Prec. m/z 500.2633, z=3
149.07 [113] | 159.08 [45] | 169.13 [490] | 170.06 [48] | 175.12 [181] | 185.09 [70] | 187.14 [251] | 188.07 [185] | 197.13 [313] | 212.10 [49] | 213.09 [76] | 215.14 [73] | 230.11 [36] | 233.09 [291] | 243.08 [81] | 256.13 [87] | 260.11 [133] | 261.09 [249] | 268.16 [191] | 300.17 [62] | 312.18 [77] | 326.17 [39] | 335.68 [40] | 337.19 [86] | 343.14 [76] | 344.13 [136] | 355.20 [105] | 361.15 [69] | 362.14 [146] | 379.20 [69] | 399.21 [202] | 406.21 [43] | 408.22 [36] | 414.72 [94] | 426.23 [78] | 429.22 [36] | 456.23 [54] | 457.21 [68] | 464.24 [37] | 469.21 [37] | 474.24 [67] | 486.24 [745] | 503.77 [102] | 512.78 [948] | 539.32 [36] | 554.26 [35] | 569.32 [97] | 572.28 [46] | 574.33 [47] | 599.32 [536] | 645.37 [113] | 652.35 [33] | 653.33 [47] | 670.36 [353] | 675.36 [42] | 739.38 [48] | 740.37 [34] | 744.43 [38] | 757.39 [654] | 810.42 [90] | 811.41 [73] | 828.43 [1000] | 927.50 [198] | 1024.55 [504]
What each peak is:
mz,ion
175.12,y1
312.18,y2
399.21,y3
486.24,y4
599.32,y5
300.17,y5^2+
335.68,y6^2+
757.39,y7
379.20,y7^2+
414.72,y8^2+
927.50,y9
1024.55,y10
512.78,y10^2+
569.32,y11^2+
260.11,b2
361.15,b3
474.24,b4
670.36,b6
828.43,b8
469.21,y4-17
739.38,y7-18
740.37,y7-17
406.21,y8-17^2+
503.77,y10-18^2+
675.36,y13-17^2+
243.08,b2-17
343.14,b3-18
344.13,b3-17
456.23,b4-18
457.21,b4-17
554.26,b5-17
652.35,b6-18
653.33,b6-17
810.42,b8-18
159.08,internal AS
169.13,internal PV-28
187.14,internal TL-28
197.13,internal PV
212.10,internal QT-18
215.14,internal TL
230.11,internal QT
268.16,internal PVA
355.20,internal PVAS
426.23,internal PVASA
539.32,internal PVASAL
Match: MQTLPVASALSSHR picked at isotope +1
Est. probability: 90%
Formula: C63H108N20O20S; Monoisotopic mass: 1496.7769 Da; Bond coverage: 12 of 13

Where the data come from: The sample was taken from Homo sapiens. Fragment ions were generated by HCD.